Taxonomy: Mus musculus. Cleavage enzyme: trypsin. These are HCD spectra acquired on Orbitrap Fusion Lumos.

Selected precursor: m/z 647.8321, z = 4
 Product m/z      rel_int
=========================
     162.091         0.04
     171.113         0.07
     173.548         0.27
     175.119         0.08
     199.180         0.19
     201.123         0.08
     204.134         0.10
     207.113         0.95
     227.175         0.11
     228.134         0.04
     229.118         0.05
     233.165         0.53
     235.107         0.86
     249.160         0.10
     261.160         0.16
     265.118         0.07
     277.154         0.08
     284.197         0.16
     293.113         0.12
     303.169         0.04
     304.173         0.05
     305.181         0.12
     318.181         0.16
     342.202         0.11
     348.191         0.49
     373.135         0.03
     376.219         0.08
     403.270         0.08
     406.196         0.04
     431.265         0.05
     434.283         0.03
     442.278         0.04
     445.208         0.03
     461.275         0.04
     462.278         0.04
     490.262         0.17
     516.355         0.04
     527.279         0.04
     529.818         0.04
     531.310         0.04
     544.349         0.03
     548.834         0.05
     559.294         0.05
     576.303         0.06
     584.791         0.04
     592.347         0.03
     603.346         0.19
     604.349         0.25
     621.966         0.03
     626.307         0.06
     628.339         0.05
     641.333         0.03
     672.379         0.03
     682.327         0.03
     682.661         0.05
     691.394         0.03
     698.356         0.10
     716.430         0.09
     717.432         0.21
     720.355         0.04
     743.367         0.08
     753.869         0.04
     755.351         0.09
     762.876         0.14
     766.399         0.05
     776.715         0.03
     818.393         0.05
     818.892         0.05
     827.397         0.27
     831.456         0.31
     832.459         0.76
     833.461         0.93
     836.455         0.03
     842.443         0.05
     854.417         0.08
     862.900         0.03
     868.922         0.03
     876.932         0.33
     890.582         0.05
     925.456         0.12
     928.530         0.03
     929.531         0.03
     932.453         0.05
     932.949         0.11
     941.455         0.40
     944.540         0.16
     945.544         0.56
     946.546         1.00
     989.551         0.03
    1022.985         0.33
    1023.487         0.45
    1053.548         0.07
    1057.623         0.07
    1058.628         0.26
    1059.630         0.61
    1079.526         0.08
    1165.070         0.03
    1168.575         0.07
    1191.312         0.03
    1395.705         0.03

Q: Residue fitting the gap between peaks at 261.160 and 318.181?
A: Subtraction gives 57.021, which matches the residue mass of glycine (G) (57.021).

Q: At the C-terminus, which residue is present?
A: Arginine, R.

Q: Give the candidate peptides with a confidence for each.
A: FLGLLYEVEENIDKAVEC[Carbamidomethyl]YKR 99%

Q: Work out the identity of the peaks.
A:
- 175.119: y1
- 233.165: a2
- 261.160: b2
- 284.197: int(LGL)
- 318.181: b3
- 373.135: int(EEN)
- 403.270: a4
- 406.196: int(LYE)
- 431.265: b4
- 516.355: a5
- 527.279: y8(2+)
- 544.349: b5
- 584.791: y9(2+)
- 626.307: y4
- 641.333: y10(2+)
- 682.327: y16(3+)
- 682.661: y16(3+)+i
- 698.356: y11(2+)
- 753.869: y12-18(2+)
- 755.351: y5
- 762.876: y12(2+)
- 776.715: y19(3+)
- 818.393: y13-18(2+)
- 818.892: y13-17(2+)
- 827.397: y13(2+)
- 836.455: b7
- 854.417: y6
- 876.932: y14(2+)
- 925.456: y7
- 932.453: y15-18(2+)
- 932.949: y15-18(2+)+i
- 941.455: y15(2+)
- 1022.985: y16(2+)
- 1023.487: y16(2+)+i
- 1053.548: y8
- 1079.526: y17(2+)
- 1168.575: y9
- 1395.705: y11
Apparently also in the isolation window: SFLLDLLNATGK (2+, m/z 646.37): y2 204.134, b2 235.107, y3 305.181, b3 348.191, y4 376.219, b4 461.275, y5 490.262, b5 576.303, y6 603.346, y7 716.430, y8 831.456, y9 944.540, y10 1057.623